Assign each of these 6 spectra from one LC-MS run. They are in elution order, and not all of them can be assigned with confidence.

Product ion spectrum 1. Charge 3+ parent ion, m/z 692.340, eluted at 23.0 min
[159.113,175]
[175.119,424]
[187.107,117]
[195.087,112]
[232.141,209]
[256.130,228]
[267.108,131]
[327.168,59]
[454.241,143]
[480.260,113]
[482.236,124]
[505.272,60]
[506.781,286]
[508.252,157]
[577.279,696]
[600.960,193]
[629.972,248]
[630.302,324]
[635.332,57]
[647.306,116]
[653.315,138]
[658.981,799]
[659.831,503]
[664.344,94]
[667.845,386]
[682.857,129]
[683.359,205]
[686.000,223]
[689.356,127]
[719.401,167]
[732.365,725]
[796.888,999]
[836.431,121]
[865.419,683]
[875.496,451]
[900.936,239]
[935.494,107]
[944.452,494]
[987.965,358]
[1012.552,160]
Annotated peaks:
175.12 → y1
689.36 → y6
836.43 → y7
935.49 → y8
667.85 → y12++
732.37 → y13++
796.89 → y14++
865.42 → y15++
900.94 → y16++
600.96 → y16+++
944.45 → y17++
629.97 → y17+++
987.97 → y18++
658.98 → y18+++
187.11 → b2
482.24 → b5
256.13 → b3-H2O
327.17 → b4-H2O
159.11 → a2
454.24 → a5
686.00 → p-H2O+++
267.11 → int HE
630.30 → y17+++ 13C
Top hit: VSSAHEEGGERVFAVNTER with an M+1 precursor
Confidence in the match: high, 99%
Explained intensity: 67% | Cleavages seen: 11 of 18 | Neutral mass: 2073.998 Da (M+1 peak)

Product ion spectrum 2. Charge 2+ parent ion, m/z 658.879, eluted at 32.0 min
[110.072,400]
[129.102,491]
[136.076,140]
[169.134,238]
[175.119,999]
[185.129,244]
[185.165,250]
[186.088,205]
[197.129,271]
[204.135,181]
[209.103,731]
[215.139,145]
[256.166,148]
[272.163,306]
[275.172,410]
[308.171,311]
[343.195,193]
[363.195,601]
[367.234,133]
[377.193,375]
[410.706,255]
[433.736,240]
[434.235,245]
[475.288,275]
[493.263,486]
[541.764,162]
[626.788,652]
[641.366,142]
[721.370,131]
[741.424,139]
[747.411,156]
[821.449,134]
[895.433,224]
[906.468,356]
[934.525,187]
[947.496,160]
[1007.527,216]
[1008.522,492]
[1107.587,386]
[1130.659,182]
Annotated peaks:
175.12 → y1
747.41 → y7
947.50 → y9
741.42 → b7
821.45 → b8-NH3
185.17 → a2
Top hit: VLRAETAPFGVR with an M+1 precursor
Confidence in the match: medium, 80%
Neutral mass: 1315.743 Da (M+1 peak)

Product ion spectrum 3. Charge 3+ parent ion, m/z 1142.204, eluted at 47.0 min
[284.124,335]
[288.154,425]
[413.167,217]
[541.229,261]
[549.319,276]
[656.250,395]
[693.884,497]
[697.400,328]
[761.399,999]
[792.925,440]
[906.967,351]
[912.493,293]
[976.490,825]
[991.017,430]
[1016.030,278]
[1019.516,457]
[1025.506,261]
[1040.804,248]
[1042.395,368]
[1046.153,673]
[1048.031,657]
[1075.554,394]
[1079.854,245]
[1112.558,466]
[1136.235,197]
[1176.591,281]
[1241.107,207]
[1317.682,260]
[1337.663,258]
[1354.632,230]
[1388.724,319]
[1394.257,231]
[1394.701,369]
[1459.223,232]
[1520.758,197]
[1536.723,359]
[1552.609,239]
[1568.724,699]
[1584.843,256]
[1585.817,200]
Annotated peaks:
549.32 → y4
761.40 → y6
976.49 → y8
1075.55 → y9
1317.68 → y11
1388.72 → y12
1584.84 → y14
792.93 → y14++
906.97 → y17++
991.02 → y19++
1019.52 → y20++
1048.03 → y21++
1112.56 → y22++
1176.59 → y23++
1241.11 → y24++
1568.72 → y30++
1046.15 → y30+++
288.15 → b3
697.40 → y6-CH4SO
912.49 → y8-CH4SO
1016.03 → y21-CH4SO++
1536.72 → y30-CH4SO++
284.12 → int PAD
413.17 → int PADE
541.23 → int PADEQ
656.25 → int PADEQD
Top hit: SVTPADEQDEQEGGPAGGNPVAELVSQPDKVM[Oxidation]R with an M+1 precursor
Confidence in the match: fairly high, 90%
Explained intensity: 74% | Cleavages seen: 15 of 32 | Neutral mass: 3423.590 Da (M+1 peak)

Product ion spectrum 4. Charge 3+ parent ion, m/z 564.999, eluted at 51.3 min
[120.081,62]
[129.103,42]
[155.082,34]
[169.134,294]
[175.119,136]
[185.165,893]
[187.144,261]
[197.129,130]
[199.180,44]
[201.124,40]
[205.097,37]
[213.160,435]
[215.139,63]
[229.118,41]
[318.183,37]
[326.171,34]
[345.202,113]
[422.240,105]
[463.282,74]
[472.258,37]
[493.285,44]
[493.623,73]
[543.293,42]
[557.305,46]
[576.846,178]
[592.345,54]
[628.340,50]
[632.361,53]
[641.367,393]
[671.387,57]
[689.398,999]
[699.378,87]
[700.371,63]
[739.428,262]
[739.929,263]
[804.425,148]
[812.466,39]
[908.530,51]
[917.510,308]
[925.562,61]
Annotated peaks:
175.12 → y1
925.56 → y8
463.28 → y8++
576.85 → y11++
641.37 → y12++
739.43 → y14++
493.29 → y14+++
215.14 → b2
908.53 → y8-NH3
632.36 → y12-H2O++
197.13 → b2-H2O
187.14 → a2
326.17 → int PVE
493.62 → y14+++ 13C
739.93 → y14++ 13C
Top hit: TLPVEGAVPLAEALRR with an M+1 precursor
Confidence in the match: fairly high, 90%
Explained intensity: 34% | Cleavages seen: 5 of 15 | Neutral mass: 1691.975 Da (M+1 peak)

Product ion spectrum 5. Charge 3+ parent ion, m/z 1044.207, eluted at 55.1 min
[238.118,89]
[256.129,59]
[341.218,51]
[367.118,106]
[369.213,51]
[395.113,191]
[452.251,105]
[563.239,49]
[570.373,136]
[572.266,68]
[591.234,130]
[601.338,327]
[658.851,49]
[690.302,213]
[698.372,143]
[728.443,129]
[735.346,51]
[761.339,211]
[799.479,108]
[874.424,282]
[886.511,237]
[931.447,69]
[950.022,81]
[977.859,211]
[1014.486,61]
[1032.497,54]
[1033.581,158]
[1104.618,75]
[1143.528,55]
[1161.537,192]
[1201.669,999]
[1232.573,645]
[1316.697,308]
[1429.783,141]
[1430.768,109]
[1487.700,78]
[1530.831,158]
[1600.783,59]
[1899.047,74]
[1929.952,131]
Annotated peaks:
570.37 → y5
728.44 → y7
799.48 → y8
886.51 → y9
1033.58 → y10
1104.62 → y11
1201.67 → y12
601.34 → y12++
1316.70 → y13
658.85 → y13++
1429.78 → y14
1530.83 → y15
1899.05 → y19
950.02 → y19++
395.11 → b4
591.23 → b6
690.30 → b7
761.34 → b8
874.42 → b9
931.45 → b10
1032.50 → b11
1161.54 → b12
1232.57 → b13
1487.70 → b16
1600.78 → b17
1929.95 → b20
1014.49 → b11-H2O
1143.53 → b12-H2O
572.27 → b12-H2O++
735.35 → b16-H2O++
367.12 → a4
563.24 → a6
238.12 → int PTG-H2O
256.13 → int PTG
341.22 → int VAIG
369.21 → int PTGL
Top hit: C[Pyro-carbamidomethyl]GGHPVVAIGTEAPTGLTLDPAFSAGTPLGKR
Confidence in the match: medium, 70%
Neutral mass: 3129.599 Da

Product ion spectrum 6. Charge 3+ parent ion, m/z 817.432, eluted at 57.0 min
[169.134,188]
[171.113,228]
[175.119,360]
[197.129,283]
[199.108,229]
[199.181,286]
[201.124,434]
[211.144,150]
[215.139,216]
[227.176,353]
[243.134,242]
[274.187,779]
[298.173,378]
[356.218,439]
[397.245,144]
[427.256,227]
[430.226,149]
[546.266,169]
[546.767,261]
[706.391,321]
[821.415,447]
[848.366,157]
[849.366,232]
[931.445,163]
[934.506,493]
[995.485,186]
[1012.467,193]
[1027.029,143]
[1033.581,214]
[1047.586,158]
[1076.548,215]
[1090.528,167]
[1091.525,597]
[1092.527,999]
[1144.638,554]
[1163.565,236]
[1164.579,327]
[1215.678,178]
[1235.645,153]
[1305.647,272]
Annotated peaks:
175.12 → y1
274.19 → y2
706.39 → y6
821.42 → y7
934.51 → y8
1047.59 → y9
1144.64 → y10
1215.68 → y11
1027.03 → y19++
1076.55 → y20++
199.11 → b2
298.17 → b3
397.25 → b4
1305.65 → b13
171.11 → a2
169.13 → int PV-CO
197.13 → int PV
199.18 → int LL-CO
211.14 → int PL
227.18 → int LL
Top hit: TPVVSAIGHEQDAPLLDFVADVR with an M+1 precursor
Confidence in the match: high, 99%
Explained intensity: 52% | Cleavages seen: 11 of 22 | Neutral mass: 2449.274 Da (M+1 peak)

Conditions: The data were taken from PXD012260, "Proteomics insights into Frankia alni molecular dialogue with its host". The sample analysed here came from Frankia alni ACN14a. The sample: strain: ACN14a. Cleaved with trypsin. The instrument used was Q Exactive.